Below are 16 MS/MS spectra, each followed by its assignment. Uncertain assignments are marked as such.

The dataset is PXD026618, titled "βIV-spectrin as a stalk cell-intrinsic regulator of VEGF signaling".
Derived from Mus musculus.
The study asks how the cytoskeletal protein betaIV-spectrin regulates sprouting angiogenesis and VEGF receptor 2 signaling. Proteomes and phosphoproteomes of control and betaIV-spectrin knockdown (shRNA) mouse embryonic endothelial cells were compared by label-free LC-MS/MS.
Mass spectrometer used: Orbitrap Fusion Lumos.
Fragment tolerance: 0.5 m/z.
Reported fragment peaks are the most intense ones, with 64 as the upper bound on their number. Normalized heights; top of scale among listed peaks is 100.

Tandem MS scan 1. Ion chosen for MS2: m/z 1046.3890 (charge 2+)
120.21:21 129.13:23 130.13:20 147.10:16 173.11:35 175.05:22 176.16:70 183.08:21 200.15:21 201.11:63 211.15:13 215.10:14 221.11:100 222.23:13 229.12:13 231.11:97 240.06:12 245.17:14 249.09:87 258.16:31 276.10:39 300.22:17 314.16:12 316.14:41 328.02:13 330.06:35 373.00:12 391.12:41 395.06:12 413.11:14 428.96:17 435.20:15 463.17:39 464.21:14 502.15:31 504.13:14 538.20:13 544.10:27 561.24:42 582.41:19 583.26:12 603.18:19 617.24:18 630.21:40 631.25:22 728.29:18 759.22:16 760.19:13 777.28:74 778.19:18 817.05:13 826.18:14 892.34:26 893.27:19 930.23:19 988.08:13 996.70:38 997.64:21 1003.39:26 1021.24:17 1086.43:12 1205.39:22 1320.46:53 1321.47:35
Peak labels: 129.13 y1-H2O | 147.10 y1 | 221.11 a2 | 231.11 b2-H2O | 249.09 b2 | 276.10 y2 | 330.06 b3-H2O | 391.12 y3 | 435.20 a4 | 463.17 b4 | 464.21 b4 M+1 | 504.13 y4 | 561.24 y5 | 630.21 y6-H3PO4 | 631.25 y6-H3PO4 M+1 | 728.29 y6 | 777.28 y7-H3PO4 | 778.19 y7-H3PO4 M+1 | 892.34 y8-H3PO4
First choice: FTVDLDS(+79.97)DEDFS(+79.97)GLDEK
Chance of being right: 0.98

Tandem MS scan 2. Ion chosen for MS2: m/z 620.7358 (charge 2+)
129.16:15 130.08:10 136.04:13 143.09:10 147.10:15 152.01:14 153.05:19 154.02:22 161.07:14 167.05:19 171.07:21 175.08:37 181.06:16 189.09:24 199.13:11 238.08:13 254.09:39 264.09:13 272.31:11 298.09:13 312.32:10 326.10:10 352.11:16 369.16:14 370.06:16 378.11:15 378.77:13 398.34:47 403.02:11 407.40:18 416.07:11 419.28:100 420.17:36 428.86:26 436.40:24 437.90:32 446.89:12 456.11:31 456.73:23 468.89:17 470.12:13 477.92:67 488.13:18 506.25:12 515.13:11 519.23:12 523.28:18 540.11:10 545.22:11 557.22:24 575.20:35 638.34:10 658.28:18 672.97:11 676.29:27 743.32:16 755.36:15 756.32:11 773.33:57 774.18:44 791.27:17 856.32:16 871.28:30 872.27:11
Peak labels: 161.07 a2 | 171.07 b2-H2O | 175.08 y1 | 189.09 b2 | 352.11 b3-H2O | 369.16 b4-H3PO4 | 370.06 b3 | 419.28 y3 | 420.17 y3 M+1 | 436.40 y7(2+) | 477.92 y8-H3PO4(2+) | 488.13 y4-H3PO4 | 557.22 b6-H3PO4 | 575.20 y5-H3PO4 | 676.29 y6-H3PO4 | 773.33 y7-H3PO4 | 871.28 y7 | 872.27 y7 M+1
First choice: STT(+79.97)PTSS(+79.97)PFR
Chance of being right: 0.65
Could also be: STT(+79.97)PTS(+79.97)SPFR (0.15); S(+79.97)TTPTSS(+79.97)PFR (0.10)
These differ only in where the modification sits.

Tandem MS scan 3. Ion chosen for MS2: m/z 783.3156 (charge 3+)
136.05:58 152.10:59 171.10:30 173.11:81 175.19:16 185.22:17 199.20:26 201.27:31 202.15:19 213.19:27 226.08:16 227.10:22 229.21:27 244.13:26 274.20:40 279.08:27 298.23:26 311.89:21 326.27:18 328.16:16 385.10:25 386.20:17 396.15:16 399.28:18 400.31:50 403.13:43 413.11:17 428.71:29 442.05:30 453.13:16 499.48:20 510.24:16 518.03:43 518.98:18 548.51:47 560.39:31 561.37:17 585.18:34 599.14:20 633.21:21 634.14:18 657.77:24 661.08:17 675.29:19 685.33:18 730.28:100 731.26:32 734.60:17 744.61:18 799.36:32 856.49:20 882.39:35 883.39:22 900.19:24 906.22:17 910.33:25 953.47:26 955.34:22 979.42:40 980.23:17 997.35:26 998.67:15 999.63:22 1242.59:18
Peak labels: 173.11 a2 | 175.19 y1 | 201.27 b2 | 274.20 y2 | 385.10 b4-NH3 or y3-H2O | 400.31 y7-H3PO4(2+) | 403.13 y3 | 518.03 y4 | 518.98 y4 M+1 | 548.51 b10(2+) | 585.18 b6-H3PO4 | 599.14 y10(2+) | 633.21 y5 | 730.28 y6 | 731.26 y6 M+1 | 799.36 y7-H3PO4 | 910.33 b9-H3PO4 | 997.35 y9-H3PO4 or b10-H3PO4 | 1242.59 y12-H3PO4
First choice: SLSNS(+79.97)NPDISGTPTS(+79.97)PDDEVR
Chance of being right: 0.45
Could also be: SLS(+79.97)NSNPDISGTPTS(+79.97)PDDEVR (0.30); S(+79.97)LSNSNPDISGTPTS(+79.97)PDDEVR (0.10)
These differ only in where the modification sits.

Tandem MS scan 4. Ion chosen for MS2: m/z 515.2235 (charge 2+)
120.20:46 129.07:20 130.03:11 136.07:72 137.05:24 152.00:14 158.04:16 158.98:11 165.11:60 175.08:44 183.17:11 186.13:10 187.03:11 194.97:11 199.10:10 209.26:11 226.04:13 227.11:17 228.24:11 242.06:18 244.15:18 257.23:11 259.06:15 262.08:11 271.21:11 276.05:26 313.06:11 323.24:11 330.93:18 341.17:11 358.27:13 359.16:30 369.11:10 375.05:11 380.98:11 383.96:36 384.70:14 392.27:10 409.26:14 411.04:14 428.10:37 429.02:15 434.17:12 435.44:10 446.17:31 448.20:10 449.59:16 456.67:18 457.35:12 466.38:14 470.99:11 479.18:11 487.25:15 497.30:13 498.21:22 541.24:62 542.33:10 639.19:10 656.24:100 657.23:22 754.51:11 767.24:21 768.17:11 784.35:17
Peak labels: 158.04 y1-NH3 | 175.08 y1 | 244.15 y2-H2O | 259.06 b2-NH3 | 262.08 y2 | 276.05 b2 | 341.17 y3-H2O | 359.16 y3 | 428.10 y4-H3PO4 | 429.02 y4-H3PO4 M+1 | 466.38 prec-H3PO4(2+) | 487.25 b4-NH3 | 541.24 y5-H3PO4 | 542.33 y5-H3PO4 M+1 | 639.19 y5 | 656.24 y6-H3PO4 | 657.23 y6-H3PO4 M+1 | 784.35 y7-H3PO4
First choice: FQDLS(+79.97)PSR
Chance of being right: 0.98

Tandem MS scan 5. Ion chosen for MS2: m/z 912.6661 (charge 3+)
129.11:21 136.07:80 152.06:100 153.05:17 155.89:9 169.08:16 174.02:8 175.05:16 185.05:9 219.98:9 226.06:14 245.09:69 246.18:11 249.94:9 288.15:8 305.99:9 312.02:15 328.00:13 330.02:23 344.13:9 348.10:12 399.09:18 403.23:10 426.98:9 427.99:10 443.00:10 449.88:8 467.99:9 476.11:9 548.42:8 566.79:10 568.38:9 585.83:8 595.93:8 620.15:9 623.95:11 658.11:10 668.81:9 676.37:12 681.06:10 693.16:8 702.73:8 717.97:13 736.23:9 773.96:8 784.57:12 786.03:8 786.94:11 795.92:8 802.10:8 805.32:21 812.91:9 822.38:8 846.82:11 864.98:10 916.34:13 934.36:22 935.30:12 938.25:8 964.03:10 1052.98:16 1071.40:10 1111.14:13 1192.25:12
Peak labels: 169.08 b2-H2O | 175.05 y1 | 399.09 b4 | 403.23 y7(2+) | 476.11 y4 | 676.37 y6 | 717.97 y12(2+) or y17(3+) | 795.92 y14-H3PO4(2+) | 805.32 y7 | 916.34 y8-H2O | 934.36 y8 | 935.30 y8 M+1
First choice: VSDPVSS(+79.97)S(+79.97)ESS(+79.97)DQEKEEEAATER
Chance of being right: 0.05
Could also be: VSDPVSS(+79.97)S(+79.97)ES(+79.97)SDQEKEEEAATER (0.05); VS(+79.97)DPVSS(+79.97)SESS(+79.97)DQEKEEEAATER (0.05); VS(+79.97)DPVS(+79.97)SSESS(+79.97)DQEKEEEAATER (0.05)
These differ only in where the modification sits.

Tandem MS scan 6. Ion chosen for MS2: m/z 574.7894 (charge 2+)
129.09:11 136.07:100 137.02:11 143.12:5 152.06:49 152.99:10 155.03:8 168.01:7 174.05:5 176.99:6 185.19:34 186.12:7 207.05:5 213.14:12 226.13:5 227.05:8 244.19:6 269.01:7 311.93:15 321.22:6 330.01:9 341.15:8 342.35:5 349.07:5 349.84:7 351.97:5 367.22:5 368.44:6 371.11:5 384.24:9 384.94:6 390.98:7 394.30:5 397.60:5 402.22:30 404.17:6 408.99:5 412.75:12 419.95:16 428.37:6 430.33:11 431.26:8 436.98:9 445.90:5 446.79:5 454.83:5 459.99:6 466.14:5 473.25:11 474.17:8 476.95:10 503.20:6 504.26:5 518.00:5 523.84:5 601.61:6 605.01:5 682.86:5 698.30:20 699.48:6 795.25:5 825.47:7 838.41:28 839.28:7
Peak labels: 129.09 y1-H2O | 185.19 a2 | 213.14 b2 | 384.24 y4-H2O or y8-H3PO4(2+) | 402.22 y4 | 419.95 y9-H3PO4(2+) | 473.25 y5 | 698.30 y7 | 699.48 y7 M+1 | 838.41 y9-H3PO4 | 839.28 y9-H3PO4 M+1
First choice: VIAS(+79.97)PQAPASK
Chance of being right: 0.99

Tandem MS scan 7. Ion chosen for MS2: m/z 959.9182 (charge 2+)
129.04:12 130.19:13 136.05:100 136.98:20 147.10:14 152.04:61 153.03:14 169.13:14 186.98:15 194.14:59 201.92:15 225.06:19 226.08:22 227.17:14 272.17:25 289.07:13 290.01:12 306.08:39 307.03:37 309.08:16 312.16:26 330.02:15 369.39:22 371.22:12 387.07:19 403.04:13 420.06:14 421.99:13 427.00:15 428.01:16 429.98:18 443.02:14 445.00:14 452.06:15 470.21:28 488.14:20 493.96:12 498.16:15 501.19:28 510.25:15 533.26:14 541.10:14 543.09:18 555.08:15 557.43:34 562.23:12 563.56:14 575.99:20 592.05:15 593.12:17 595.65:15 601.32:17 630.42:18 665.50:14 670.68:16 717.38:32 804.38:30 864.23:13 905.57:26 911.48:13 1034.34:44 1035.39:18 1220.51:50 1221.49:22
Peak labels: 272.17 b3-H3PO4 | 387.07 b4-H3PO4 | 488.14 b5-H3PO4 | 533.26 y5 | 601.32 b6-H3PO4 | 717.38 y7 | 804.38 y8 | 905.57 y9 | 1034.34 y10 | 1035.39 y10 M+1 | 1220.51 y12 | 1221.49 y12 M+1
First choice: S(+79.97)DSDTLSVETSPSSVATR
Chance of being right: 0.55
Could also be: SDSDT(+79.97)LSVETSPSSVATR (0.20); SDS(+79.97)DTLSVETSPSSVATR (0.20)
These differ only in where the modification sits.

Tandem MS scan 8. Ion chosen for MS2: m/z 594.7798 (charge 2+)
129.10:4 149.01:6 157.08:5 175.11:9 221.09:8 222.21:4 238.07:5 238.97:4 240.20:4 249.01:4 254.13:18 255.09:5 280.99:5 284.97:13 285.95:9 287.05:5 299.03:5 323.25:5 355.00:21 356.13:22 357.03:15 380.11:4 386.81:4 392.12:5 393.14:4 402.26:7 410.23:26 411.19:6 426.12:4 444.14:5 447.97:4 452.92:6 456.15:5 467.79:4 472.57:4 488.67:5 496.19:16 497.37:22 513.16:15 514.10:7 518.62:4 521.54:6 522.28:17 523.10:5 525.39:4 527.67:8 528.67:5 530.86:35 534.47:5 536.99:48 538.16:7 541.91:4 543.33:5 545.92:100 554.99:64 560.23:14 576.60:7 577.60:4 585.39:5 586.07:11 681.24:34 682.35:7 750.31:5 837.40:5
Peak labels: none
First choice: no peptide assigned

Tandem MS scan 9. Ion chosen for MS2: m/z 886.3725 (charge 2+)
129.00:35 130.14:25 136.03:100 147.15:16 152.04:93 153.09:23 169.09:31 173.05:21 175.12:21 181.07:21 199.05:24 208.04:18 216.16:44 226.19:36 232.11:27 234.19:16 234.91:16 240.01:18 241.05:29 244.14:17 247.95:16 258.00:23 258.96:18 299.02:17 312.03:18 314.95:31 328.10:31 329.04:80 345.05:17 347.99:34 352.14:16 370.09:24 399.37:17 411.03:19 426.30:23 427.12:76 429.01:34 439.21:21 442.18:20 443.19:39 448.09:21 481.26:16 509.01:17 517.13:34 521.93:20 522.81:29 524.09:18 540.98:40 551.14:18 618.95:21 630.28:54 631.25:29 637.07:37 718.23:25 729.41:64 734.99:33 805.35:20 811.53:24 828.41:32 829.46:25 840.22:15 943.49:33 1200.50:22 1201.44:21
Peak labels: 175.12 y1 | 199.05 b2-NH3 | 216.16 b2 | 232.11 y2 | 328.10 b3-NH3 | 345.05 b3 | 448.09 y4 | 517.13 y5-H3PO4 | 630.28 y6-H3PO4 | 631.25 y6-H3PO4 M+1 | 729.41 y7-H3PO4 | 828.41 y8-H3PO4 | 943.49 y9-H3PO4 | 1200.50 y11-H3PO4 | 1201.44 y11-H3PO4 M+1
First choice: SQEEEQDVVLS(+79.97)SEGR
Chance of being right: 0.90
Could also be: SQEEEQDVVLSS(+79.97)EGR (0.10)
These differ only in where the modification sits.

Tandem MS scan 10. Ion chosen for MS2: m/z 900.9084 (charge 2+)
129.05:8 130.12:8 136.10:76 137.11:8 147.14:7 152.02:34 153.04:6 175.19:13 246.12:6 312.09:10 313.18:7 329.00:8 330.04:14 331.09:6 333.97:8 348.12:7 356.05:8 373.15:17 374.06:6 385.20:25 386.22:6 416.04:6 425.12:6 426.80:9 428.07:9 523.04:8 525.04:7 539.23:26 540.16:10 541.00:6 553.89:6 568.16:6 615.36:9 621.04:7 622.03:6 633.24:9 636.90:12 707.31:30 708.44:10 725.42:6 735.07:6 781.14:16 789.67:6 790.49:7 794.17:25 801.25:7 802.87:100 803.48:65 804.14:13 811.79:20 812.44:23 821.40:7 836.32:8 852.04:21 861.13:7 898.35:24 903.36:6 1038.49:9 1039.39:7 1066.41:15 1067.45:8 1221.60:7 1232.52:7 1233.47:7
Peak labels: 129.05 a1 | 175.19 y1 | 356.05 y3-NH3 | 373.15 y3 | 374.06 y3 M+1 | 385.20 b3 | 386.22 b3 M+1 | 523.04 y4-NH3 | 539.23 y5-H3PO4 | 615.36 b5-H2O | 633.24 b5 | 707.31 y7-H3PO4 | 812.44 b7-NH3 | 852.04 prec-H3PO4(2+) | 898.35 b8-H3PO4 | 1066.41 b10-H3PO4 | 1067.45 b10-H3PO4 M+1
First choice: RIDFTPVS(+79.97)PAPS(+79.97)PTR
Chance of being right: 0.85
Could also be: RIDFT(+79.97)PVSPAPS(+79.97)PTR (0.10)
These differ only in where the modification sits.

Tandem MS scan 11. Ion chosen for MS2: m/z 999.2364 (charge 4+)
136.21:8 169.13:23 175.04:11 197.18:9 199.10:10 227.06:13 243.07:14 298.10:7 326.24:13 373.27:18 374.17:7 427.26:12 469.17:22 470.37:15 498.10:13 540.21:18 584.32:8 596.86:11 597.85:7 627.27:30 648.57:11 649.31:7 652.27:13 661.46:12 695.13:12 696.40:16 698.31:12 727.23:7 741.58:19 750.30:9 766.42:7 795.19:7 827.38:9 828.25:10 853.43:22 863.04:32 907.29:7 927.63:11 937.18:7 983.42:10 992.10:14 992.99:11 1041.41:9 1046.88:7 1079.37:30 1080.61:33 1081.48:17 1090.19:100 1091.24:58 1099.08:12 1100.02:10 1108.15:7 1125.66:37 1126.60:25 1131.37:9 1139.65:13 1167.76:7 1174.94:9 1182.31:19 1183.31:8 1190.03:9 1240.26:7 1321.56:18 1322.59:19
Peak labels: 175.04 y1 | 373.27 y3 | 498.10 b5 | 540.21 y4 | 584.32 y11-H3PO4(2+) | 627.27 b6 | 648.57 y12-H3PO4(2+) | 652.27 y6-H3PO4 | 696.40 a7 | 741.58 y14-H3PO4(2+) | 750.30 y6 | 827.38 y16-H3PO4(2+) | 853.43 b8 | 863.04 y17-H3PO4(2+) | 927.63 y18-H3PO4(2+) | 992.10 y19-H3PO4(2+) | 1041.41 y19(2+) or y20-H3PO4(2+) | 1079.37 b10 | 1090.19 y21-H3PO4(2+) or y20(2+) | 1125.66 y22-H3PO4(2+) | 1174.94 y22(2+) | 1182.31 y23-H3PO4(2+) | 1321.56 b12
First choice: SPAELEPEPELEVLLAPVEEAGDADEGTVTRPLS(+79.97)PTR
Chance of being right: 0.98

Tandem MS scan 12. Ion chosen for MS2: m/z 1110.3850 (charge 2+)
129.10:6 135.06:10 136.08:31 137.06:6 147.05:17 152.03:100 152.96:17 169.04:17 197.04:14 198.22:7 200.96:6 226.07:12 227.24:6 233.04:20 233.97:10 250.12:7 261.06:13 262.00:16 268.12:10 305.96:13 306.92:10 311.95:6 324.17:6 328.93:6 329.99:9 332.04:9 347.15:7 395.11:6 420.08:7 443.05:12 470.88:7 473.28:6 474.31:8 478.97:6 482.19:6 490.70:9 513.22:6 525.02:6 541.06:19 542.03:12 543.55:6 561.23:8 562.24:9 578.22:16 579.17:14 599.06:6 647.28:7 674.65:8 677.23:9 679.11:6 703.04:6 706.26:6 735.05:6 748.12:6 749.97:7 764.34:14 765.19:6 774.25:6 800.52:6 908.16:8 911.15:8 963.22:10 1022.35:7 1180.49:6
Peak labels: none
First choice: unidentified

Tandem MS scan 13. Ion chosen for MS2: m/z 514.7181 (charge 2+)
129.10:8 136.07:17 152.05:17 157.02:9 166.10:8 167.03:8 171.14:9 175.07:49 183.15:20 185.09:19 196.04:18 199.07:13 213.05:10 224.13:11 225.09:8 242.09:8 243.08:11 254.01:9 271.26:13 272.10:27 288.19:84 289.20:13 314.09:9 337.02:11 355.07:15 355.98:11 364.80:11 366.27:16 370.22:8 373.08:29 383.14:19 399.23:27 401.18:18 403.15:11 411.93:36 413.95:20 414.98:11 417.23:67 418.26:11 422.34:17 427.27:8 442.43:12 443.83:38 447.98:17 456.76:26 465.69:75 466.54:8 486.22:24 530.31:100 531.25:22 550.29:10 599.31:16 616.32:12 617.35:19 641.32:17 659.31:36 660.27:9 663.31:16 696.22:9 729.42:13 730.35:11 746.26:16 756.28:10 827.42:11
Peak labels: 175.07 y1 | 185.09 b2-H3PO4 | 272.10 b3-H3PO4 | 288.19 y2 | 370.22 b3 | 399.23 y3-H2O | 401.18 b4-H3PO4 | 417.23 y3 | 418.26 y3 M+1 | 465.69 prec-H3PO4(2+) | 530.31 y4 | 531.25 y4 M+1 | 641.32 y5-H2O | 659.31 y5 | 660.27 y5 M+1 | 746.26 y6 | 756.28 b7-H3PO4
First choice: S(+79.97)DSELELR
Chance of being right: 0.70
Could also be: SDS(+79.97)ELELR (0.25)
These differ only in where the modification sits.

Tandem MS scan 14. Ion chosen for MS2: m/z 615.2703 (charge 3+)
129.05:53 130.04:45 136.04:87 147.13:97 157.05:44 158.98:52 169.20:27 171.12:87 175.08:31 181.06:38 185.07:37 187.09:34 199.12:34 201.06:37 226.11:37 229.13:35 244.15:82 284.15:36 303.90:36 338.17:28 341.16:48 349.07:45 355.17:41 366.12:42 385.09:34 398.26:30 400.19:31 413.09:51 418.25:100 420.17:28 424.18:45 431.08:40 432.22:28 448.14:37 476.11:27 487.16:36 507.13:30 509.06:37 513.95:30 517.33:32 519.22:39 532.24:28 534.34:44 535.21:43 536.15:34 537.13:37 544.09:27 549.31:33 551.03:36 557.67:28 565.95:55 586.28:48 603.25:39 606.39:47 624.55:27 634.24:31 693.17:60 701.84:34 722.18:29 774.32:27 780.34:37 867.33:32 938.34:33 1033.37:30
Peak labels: 147.13 y1 | 158.98 a2 | 169.20 b2-H2O | 187.09 b2 | 284.15 b3 | 385.09 b4 | 418.25 y4 | 519.22 y5 | 606.39 y6 | 693.17 y7 | 780.34 y8 | 867.33 y9 | 938.34 y10
First choice: DAPTS(+79.97)PASVASSSSTPSSK
Chance of being right: 0.75
Could also be: DAPTSPAS(+79.97)VASSSSTPSSK (0.20)
These differ only in where the modification sits.

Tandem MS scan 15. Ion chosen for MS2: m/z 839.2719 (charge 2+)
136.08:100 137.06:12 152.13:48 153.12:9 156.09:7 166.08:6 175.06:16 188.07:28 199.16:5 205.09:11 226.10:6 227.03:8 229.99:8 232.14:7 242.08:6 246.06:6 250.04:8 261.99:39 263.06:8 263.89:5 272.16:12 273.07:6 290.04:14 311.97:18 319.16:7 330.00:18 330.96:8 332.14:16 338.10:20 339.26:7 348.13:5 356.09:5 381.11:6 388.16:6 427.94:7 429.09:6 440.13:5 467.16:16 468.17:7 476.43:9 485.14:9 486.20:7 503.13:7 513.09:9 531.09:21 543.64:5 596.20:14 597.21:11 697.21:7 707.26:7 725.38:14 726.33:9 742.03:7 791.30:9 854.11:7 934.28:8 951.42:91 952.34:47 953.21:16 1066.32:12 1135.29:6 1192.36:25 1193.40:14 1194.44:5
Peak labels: 136.08 imm(Y) | 175.06 y1 | 290.04 b3-H3PO4 | 338.10 y2 | 388.16 b3 | 467.16 y3 | 468.17 y3 M+1 | 476.43 y7(2+) | 596.20 y4 | 707.26 y5-H2O | 725.38 y5 | 934.28 y7-NH3 | 951.42 y7 | 952.34 y7 M+1 | 953.21 b8 | 1066.32 y8 | 1135.29 y9-H3PO4 | 1192.36 y10-H3PO4 | 1193.40 y10-H3PO4 M+1
First choice: GS(+79.97)YGS(+79.97)DPEEEEYR
Chance of being right: 0.95

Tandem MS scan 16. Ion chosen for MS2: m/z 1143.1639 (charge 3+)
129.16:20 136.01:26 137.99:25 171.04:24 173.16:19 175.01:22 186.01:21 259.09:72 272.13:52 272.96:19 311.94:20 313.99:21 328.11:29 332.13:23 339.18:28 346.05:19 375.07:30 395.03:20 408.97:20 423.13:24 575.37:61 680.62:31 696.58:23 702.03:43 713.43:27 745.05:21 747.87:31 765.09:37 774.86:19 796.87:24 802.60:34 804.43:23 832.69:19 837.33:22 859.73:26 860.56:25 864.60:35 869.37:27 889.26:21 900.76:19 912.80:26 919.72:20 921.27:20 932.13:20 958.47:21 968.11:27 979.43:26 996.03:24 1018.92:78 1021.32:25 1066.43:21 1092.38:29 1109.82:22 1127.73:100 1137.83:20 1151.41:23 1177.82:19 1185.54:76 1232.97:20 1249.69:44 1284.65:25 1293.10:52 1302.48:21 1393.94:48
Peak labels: none
First choice: no reliable match